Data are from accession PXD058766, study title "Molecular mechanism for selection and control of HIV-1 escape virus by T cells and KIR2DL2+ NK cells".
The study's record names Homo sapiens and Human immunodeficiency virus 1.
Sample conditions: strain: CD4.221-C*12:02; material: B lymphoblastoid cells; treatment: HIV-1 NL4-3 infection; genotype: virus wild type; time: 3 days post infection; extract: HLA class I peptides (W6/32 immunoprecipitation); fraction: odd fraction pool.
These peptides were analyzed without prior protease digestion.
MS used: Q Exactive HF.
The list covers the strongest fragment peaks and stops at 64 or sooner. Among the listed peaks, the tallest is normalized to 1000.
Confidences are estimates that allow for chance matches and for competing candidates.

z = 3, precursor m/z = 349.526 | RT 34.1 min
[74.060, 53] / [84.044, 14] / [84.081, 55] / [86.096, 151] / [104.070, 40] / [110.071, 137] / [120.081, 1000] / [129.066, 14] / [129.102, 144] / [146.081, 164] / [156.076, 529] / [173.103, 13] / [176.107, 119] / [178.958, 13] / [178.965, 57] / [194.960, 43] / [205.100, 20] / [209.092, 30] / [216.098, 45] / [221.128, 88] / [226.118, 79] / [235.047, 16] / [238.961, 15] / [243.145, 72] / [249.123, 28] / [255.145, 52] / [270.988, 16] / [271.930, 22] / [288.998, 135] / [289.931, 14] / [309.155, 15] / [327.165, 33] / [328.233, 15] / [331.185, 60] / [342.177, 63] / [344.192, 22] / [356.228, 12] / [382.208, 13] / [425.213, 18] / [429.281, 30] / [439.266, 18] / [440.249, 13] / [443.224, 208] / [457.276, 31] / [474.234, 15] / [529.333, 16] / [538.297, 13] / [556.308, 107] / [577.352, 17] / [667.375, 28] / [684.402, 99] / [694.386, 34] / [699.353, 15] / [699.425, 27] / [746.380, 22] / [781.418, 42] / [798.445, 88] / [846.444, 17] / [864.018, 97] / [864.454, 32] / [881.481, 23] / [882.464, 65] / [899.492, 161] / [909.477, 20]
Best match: FTNKITSVH
ID confidence: high, 99%
Monoisotopic mass: 1045.5556 Da
Share of listed intensity explained: 69%
Cleavages seen: 8 of 8
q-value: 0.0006
Protein: Elongator complex protein 2 (ELP2, Q6IA86)
Residues the ladder does not order: none
Fragment ions: imm(T) = 74.06, imm(K-NH3) = 84.08, imm(L/I) = 86.10, imm(H) = 110.07, imm(F) = 120.08, y1 = 156.08, internal TN = 216.10, a2 = 221.13, internal NK = 243.15, b2 = 249.12, y2 = 255.15, y3 = 342.18, b6-H2O++ = 344.19, internal NKI = 356.23, y4-H2O = 425.21, y4 = 443.22, internal TNKI = 457.28, b4-NH3 = 474.23, y5-H2O = 538.30, y5 = 556.31, y6-NH3 = 667.38, y6 = 684.40, y7-NH3 = 781.42, y7 = 798.45, y8-H2O = 881.48, y8-NH3 = 882.46, y8 = 899.49